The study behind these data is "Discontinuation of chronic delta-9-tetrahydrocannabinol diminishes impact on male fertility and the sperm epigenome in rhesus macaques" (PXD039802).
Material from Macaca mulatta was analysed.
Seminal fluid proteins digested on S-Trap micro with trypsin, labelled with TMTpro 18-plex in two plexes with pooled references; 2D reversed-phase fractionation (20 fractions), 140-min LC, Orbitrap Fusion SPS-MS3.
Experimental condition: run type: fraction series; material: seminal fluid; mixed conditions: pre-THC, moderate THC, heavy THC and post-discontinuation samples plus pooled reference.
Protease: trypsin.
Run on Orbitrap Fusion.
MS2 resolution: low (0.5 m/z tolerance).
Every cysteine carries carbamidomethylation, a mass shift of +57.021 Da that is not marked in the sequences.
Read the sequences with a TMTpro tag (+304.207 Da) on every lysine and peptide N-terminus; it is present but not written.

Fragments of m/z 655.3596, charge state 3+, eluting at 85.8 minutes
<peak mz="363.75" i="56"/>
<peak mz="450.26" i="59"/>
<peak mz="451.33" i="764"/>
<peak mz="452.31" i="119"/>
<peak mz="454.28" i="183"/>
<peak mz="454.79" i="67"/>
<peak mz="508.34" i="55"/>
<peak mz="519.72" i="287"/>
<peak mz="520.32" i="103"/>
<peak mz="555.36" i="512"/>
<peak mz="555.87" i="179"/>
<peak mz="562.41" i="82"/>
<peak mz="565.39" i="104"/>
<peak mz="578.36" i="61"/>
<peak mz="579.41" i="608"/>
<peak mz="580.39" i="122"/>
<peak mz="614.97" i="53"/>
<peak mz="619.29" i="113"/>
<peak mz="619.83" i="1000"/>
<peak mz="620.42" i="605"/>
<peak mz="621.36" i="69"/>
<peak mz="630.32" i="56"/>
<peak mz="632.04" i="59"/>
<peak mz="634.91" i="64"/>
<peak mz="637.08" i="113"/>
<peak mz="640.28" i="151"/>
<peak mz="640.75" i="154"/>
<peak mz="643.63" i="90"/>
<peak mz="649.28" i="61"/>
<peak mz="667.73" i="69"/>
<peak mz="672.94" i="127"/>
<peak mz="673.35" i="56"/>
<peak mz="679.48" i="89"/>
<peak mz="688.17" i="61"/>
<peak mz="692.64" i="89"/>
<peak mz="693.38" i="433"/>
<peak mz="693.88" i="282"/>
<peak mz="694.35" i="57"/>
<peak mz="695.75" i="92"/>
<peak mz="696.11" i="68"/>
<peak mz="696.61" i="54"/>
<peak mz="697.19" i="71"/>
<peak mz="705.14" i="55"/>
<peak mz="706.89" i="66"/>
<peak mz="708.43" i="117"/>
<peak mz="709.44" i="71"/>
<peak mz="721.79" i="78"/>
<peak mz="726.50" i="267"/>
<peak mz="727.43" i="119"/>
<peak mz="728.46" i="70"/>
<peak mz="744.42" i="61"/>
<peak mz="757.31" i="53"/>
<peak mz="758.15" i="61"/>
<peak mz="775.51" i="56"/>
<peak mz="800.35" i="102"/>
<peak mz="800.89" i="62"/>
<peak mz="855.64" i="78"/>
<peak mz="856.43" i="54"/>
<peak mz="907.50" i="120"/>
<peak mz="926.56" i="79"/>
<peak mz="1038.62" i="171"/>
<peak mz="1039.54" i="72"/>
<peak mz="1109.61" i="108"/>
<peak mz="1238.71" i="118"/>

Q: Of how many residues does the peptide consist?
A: The peptide is 11 residues long.

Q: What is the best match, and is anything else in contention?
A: QFQQAMAEFQK
Match probability: 0.99

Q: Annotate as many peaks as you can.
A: y1 451.33, y2 579.41, y3 726.50, y3 2+ 363.75, y4 855.64, y5 926.56, b3 708.43, b5 907.50, b5 2+ 454.28, b6 1038.62, b6 2+ 519.72, b7 1109.61, b7 2+ 555.36, b8 2+ 619.83, b2-H2O or y2-NH3 562.41, b8 or y8-H2O 1238.71, y1 iso1 452.31, y3 iso1 727.43

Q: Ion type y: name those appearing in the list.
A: y1, y2, y3, y4 and y5.

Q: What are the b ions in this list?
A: b3, b5, b6, b7 and b8.